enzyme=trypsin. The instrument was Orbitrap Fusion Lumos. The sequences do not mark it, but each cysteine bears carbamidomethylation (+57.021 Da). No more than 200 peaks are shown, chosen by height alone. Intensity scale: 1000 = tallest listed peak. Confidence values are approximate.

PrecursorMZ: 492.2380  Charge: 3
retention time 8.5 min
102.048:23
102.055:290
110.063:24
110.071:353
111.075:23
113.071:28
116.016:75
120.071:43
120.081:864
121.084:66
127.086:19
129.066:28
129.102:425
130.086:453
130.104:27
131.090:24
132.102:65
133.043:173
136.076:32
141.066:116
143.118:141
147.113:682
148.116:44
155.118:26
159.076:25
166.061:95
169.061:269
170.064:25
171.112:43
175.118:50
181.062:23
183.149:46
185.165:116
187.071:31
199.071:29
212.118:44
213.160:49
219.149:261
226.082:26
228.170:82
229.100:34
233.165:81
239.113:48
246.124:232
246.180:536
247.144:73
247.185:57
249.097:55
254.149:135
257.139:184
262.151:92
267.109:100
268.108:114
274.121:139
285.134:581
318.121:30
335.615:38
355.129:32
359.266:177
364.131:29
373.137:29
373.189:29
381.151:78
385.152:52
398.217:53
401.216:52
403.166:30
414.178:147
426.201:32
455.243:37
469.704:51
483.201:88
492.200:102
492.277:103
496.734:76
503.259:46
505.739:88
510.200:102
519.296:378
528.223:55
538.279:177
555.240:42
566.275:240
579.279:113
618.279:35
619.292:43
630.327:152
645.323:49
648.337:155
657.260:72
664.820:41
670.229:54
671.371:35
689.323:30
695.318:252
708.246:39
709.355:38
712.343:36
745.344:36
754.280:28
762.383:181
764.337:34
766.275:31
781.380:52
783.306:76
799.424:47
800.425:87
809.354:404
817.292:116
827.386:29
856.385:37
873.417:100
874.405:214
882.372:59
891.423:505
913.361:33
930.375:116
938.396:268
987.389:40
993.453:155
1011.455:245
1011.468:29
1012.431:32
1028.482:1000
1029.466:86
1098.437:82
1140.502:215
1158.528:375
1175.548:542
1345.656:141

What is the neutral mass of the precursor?
Mass (neutral) 1473.692 Da, computed as (m/z − 1.00728) × 3.

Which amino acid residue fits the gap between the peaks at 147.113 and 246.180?
The observed gap, 99.067, agrees with the residue mass of valine (V), 99.068.

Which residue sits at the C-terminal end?
That is lysine (K).

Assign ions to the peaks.
147.113  y1+ +K
246.180  y2+ +V
359.266  y3+ +I
519.296  y4+ +C
648.337  y5+ +E
762.383  y6+ +N
891.423  y7+ +E
1028.482  y8+ +H
1175.548  y9+ +F
1345.656  y11+ +GL
187.071  b2+ +EG
129.102  y1-H2O+
130.086  y1-NH3+
228.170  y2-H2O+
630.327  y5-H2O+
873.417  y7-H2O+
874.405  y7-NH3+
1011.455  y8-NH3+
505.739  y8-H2O++
1158.528  y9-NH3+
579.279  y9-H2O++
664.820  y11-NH3++
169.061  b2-H2O+
566.275  b5-H2O+
695.318  b6-H2O+
809.354  b7-H2O+
938.396  b8-H2O+
469.704  b8-H2O++
1098.437  b9-H2O+
102.055  a1+
159.076  a2+
143.118  internal GL-CO
171.112  internal GL
185.165  internal IV-CO
213.160  internal IV
239.113  internal HE-CO
249.097  internal HE-H2O
257.139  internal FH-CO
267.109  internal HE
274.121  internal CI
285.134  internal FH
373.137  internal ENE
373.189  internal CIV
381.151  internal HEN
385.152  internal ECI-H2O
398.217  internal LFH
403.166  internal ECI
414.178  internal FHE
528.223  internal FHEN
110.071  immonium H
120.081  immonium F
133.043  immonium C(cam)
111.075  immonium H 13C
121.084  immonium F 13C
130.104  y1-H2O+ 13C
131.090  y1-NH3+ 13C
148.116  y1+ 13C
170.064  b2-H2O+ 13C
247.185  y2+ 13C

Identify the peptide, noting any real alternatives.
EGLFHENECIVK [confident]

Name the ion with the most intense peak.
What appears at m/z 1028.482 is y8+, namely the last 8 residues (HENECIVK), charge 1+.

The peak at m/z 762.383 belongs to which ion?
mz=762.383; ion=y6+; description=the last 6 residues (NECIVK), charge 1+

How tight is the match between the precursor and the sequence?
Using the theoretical m/z of 492.2380, one obtains an error of 0.0 ppm.